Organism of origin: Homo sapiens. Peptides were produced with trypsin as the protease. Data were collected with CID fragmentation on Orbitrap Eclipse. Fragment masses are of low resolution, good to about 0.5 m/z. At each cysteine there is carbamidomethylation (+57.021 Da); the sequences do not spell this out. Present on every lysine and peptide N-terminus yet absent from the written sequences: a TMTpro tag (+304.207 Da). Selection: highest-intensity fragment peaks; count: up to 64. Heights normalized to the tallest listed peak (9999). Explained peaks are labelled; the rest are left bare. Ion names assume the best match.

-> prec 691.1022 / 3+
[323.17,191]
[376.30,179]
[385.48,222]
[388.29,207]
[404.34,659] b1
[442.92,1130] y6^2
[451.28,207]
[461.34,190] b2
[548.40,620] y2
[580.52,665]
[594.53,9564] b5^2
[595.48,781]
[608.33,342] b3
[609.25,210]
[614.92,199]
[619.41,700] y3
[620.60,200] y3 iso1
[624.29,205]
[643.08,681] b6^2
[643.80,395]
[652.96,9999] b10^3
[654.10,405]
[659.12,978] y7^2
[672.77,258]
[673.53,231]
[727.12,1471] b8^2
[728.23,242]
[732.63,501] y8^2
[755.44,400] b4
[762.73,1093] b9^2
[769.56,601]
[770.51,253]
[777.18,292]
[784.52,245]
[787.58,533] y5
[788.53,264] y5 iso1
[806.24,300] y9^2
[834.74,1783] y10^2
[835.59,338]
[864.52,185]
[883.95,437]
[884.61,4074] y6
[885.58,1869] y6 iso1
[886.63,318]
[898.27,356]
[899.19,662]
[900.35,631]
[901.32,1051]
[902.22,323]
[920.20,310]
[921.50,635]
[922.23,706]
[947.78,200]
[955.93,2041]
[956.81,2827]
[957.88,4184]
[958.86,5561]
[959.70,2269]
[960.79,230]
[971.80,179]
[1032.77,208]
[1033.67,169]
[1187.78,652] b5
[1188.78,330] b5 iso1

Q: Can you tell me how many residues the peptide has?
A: Its length is 11 residues.

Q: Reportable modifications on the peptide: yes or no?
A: Negative.

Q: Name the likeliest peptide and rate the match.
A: VGFFKPPAAKP
Assignment confidence: 0.99

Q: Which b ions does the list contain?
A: b1, b2, b3, b4, b5, b6, b8, b9 and b10.

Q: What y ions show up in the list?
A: y2, y3, y5, y6, y7, y8, y9 and y10.

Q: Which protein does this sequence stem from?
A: Protein FAM210B, mitochondrial (FAM210B, Q96KR6), residues 182 to 192.

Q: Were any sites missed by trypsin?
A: None.